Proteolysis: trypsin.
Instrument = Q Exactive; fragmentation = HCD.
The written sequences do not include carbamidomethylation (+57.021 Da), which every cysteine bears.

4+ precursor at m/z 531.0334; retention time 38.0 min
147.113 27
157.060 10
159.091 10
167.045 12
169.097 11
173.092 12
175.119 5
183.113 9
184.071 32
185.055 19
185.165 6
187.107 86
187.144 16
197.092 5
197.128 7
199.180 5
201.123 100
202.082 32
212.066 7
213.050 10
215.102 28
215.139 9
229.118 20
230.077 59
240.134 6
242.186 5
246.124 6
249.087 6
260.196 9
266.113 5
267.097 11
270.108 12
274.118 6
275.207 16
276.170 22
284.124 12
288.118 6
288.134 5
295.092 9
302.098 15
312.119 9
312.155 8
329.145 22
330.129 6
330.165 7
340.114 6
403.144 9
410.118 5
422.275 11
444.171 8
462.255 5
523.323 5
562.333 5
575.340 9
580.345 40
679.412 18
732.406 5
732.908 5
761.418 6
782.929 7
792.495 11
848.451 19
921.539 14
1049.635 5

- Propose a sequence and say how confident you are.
  NDVDLTADDLKELVGTFKK
Assignment confidence: 0.99
Next best: -

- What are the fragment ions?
  147.113 -> y1; 275.207 -> y2; 422.275 -> y3; 523.323 -> y4; 580.345 -> y5; 679.412 -> y6; 792.495 -> y7; 921.539 -> y8; 1049.635 -> y9; 732.406 -> y13^2; 782.929 -> y14^2; 230.077 -> b2; 329.145 -> b3; 444.171 -> b4; 562.333 -> y5-18; 212.066 -> b2-18; 213.050 -> b2-17; 312.119 -> b3-17; 202.082 -> a2; 270.108 -> internal TAD-18; 288.118 -> internal TAD; 302.098 -> internal ADD; 312.155 -> internal DLT-18; 330.129 -> internal DVD; 330.165 -> internal DLT; 403.144 -> internal TADD; 732.908 -> y13^2 M+1

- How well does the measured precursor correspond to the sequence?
  With a calculated m/z of 531.0323, the error comes to +2.1 ppm.

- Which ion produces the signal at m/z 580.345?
  The annotation at m/z 580.345 is y5, which stands for the last 5 residues (GTFKK), charge 1+.

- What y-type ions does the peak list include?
  y1, y2, y3, y4, y5, y6, y7, y8, y9, y13 and y14.

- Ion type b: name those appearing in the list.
  b2, b3 and b4.